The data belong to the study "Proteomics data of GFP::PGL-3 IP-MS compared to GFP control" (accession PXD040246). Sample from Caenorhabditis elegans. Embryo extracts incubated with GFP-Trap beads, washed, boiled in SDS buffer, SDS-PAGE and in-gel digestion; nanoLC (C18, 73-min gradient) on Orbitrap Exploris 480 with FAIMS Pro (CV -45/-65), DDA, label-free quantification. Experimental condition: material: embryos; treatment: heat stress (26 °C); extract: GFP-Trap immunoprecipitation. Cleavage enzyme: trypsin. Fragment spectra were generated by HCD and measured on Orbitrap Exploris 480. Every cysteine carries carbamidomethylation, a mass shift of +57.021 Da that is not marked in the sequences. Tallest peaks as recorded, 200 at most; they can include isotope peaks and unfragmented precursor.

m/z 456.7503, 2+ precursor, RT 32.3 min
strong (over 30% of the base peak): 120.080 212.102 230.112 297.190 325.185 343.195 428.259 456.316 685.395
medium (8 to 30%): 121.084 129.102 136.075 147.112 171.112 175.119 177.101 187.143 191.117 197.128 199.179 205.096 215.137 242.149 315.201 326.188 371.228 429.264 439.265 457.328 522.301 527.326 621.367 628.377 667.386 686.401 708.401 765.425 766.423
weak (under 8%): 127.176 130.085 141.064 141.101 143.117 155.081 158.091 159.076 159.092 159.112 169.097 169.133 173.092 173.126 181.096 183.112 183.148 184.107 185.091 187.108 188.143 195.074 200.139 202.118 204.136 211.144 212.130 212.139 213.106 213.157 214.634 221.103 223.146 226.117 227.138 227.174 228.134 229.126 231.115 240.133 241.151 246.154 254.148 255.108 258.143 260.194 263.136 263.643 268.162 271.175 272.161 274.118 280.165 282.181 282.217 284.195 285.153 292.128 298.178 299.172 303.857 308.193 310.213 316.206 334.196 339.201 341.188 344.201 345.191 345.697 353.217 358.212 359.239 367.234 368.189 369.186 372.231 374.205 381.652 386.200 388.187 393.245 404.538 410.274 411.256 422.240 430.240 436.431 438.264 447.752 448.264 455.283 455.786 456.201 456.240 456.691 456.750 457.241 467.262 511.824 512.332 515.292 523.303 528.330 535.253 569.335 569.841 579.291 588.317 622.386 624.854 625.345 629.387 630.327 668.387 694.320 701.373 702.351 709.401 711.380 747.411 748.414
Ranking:
1) FGSVYLAR [confident, 99%]
Modified residues: none
Calculated monoisotopic mass: 911.4865 Da
Precursor mass error: -0.5 ppm
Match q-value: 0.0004
Protein's organism: Caenorhabditis elegans
Observed mass: 911.486 Da
Interpreted peaks: 120.080 imm(F) | 121.084 imm(F) isotope | 136.075 imm(Y) | 158.091 y1-NH3 | 175.119 y1 | 177.101 a2 | 205.096 b2 | 229.126 y2-NH3 | 246.154 y2 | 274.118 b3-H2O | 292.128 b3 | 345.697 y6-H2O++ | 359.239 y3 | 374.205 y7-H2O++ | 456.750 parent++ | 522.301 y4 | 523.303 y4 isotope | 621.367 y5 | 708.401 y6 | 709.401 y6 isotope | 747.411 y7-H2O | 748.414 y7-H2O isotope | 765.425 y7 | 766.423 y7 isotope